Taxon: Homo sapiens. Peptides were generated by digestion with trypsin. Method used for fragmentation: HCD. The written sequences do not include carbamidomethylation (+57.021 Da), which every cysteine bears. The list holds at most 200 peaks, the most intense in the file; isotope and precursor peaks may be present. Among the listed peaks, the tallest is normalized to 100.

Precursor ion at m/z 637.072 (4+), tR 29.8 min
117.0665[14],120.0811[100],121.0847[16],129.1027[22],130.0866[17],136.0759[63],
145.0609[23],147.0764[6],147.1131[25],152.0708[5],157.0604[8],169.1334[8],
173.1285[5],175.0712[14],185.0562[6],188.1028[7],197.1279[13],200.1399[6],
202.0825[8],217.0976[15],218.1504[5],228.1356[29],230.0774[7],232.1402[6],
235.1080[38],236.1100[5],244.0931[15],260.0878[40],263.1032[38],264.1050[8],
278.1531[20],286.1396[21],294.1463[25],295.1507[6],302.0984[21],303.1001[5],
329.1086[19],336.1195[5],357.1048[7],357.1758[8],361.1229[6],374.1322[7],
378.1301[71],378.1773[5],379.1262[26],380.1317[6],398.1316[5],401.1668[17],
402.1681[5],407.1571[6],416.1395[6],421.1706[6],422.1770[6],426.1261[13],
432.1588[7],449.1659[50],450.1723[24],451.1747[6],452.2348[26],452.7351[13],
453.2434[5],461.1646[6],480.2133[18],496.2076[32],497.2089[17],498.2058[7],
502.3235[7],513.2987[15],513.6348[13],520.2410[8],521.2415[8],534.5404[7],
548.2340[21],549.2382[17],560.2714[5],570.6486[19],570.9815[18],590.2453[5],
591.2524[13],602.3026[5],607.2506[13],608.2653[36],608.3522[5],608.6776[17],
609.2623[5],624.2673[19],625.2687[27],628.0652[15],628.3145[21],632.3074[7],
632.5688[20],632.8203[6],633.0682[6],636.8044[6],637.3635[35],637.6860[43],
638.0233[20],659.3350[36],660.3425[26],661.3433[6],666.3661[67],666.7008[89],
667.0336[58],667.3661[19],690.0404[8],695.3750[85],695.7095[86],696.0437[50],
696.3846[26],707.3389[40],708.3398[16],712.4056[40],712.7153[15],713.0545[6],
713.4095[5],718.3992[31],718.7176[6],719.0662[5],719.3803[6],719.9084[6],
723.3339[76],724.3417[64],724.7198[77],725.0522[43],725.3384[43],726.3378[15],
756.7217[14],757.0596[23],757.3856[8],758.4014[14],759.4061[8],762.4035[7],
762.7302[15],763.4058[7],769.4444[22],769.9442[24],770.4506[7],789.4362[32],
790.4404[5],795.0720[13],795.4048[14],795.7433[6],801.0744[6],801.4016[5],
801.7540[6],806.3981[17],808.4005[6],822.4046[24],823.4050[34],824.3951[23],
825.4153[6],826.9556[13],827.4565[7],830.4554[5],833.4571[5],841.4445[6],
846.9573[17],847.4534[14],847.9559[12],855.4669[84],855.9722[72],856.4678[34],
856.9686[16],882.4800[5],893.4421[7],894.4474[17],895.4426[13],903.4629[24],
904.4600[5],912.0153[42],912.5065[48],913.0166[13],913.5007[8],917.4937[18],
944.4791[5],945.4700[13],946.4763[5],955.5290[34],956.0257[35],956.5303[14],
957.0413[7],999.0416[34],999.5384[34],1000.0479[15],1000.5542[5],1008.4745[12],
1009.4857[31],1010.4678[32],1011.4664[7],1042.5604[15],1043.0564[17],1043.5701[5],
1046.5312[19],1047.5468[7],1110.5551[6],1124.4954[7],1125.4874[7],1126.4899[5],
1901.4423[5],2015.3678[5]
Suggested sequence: SGDNSSSSLGDVVTGTRRPTPPASAK via the M+1 peak (90%)
Calculated monoisotopic mass: 2543.2576 Da
Intensity explained: 36%
Bonds covered: 13 of 25
Protein match: Voltage-dependent L-type calcium channel subunit beta-1 (CACNB1, Q02641)
Location: 186-211
Stretches of unproven order: S1-G2, V13-S24
Ion assignments: 147.11 y1+, 218.15 y2+, 719.91 y14++, 769.44 y15++, 513.30 y15+++, 826.96 y16++, 855.47 y17++, 570.65 y17+++, 912.02 y18++, 955.53 y19++, 999.04 y20++, 666.37 y20+++, 1042.56 y21++, 695.38 y21+++, 762.40 y23+++, 145.06 b2+, 260.09 b3+, 374.13 b4+, 461.16 b5+, 129.10 y1-H2O+, 130.09 y1-NH3+, 200.14 y2-H2O+, 228.14 y5-H2O++, 846.96 y17-NH3++, 357.10 b4-NH3+, 117.07 a2+, 632.57 precursor-NH3++++, 286.14 int. LGD, 513.63 y15+++ isotope, 570.98 y17+++ isotope, 632.82 precursor-NH3++++ isotope, 633.07 precursor-NH3++++ 2nd isotope, 666.70 y20+++ isotope, 667.03 y20+++ 2nd isotope, 667.37 y20+++ 3rd isotope, 695.71 y21+++ isotope, 696.04 y21+++ 2nd isotope, 696.38 y21+++ 3rd isotope, 769.94 y15++ isotope, 770.45 y15++ 2nd isotope, 827.46 y16++ isotope, 847.45 y17-NH3++ isotope, 847.96 y17-NH3++ 2nd isotope, 855.97 y17++ isotope, 856.47 y17++ 2nd isotope, 856.97 y17++ 3rd isotope, 956.03 y19++ isotope, 956.53 y19++ 2nd isotope, 999.54 y20++ isotope, 1000.05 y20++ 2nd isotope, 1000.55 y20++ 3rd isotope, 1043.06 y21++ isotope